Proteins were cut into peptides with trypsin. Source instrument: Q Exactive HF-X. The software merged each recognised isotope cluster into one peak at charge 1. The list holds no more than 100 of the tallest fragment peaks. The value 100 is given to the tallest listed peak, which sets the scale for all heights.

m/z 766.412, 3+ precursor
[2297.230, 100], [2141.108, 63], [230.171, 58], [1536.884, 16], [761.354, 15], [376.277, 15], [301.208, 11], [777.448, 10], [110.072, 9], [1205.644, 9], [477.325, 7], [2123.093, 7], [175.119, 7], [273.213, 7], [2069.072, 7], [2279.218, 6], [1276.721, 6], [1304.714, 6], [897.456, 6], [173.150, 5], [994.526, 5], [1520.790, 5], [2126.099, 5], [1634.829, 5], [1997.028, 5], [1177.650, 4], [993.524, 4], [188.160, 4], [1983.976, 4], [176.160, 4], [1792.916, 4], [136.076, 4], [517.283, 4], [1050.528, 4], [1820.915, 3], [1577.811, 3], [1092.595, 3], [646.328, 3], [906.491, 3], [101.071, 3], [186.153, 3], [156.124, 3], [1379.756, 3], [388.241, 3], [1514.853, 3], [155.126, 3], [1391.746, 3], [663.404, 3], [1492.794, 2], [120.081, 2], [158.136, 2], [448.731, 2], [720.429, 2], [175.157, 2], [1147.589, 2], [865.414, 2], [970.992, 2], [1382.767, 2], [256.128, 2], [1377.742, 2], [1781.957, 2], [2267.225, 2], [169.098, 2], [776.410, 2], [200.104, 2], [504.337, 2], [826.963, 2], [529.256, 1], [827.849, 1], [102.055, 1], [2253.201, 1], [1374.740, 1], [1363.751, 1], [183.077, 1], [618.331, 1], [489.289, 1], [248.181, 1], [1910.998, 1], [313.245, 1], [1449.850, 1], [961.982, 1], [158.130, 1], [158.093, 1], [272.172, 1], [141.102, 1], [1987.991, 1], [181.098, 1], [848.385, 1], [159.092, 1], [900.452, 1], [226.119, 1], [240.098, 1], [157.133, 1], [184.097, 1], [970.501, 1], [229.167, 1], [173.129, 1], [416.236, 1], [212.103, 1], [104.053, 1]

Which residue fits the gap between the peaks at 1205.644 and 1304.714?
The observed gap, 99.070, agrees with the residue mass of valine (V), 99.068.

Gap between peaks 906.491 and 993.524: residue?
The separation is 87.033, consistent with serine (S) at residue mass 87.032.

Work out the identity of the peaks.
ion	m/z
y1	376.277
y2	477.325
y3	663.404
y4	720.429
y5	777.448
y6	906.491
y7	993.524
y8	1092.595
y9	1449.850
y10	1536.884
y14	1997.028
b1	301.208
b2	388.241
b3	517.283
b4	646.328
b5	761.354
b6	848.385
b7	1205.644
b8	1304.714
b9	1391.746
b10	1520.790
b11	1577.811
b12	1634.829
b13	1820.915
a1	273.213
a3	489.289
a4	618.331
a7	1177.650
a8	1276.721
a9	1363.751
a10	1492.794
a13	1792.916
prec	2297.230
immonium E	102.055
immonium W	159.092
whole tag	230.171
y7 M+1	994.526

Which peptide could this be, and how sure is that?
- (tmt)-ASEEDSK(tmt)VSEGGWTK(tmt), secure, 99%

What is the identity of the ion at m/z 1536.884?
The peak at m/z 1536.884 is assigned to y10, which represents the last 10 residues (SKVSEGGWTK), charge 1+.

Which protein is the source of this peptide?
Mitogen-activated protein kinase kinase kinase 20 (MAP3K20, Q9NYL2), residues 756 to 770.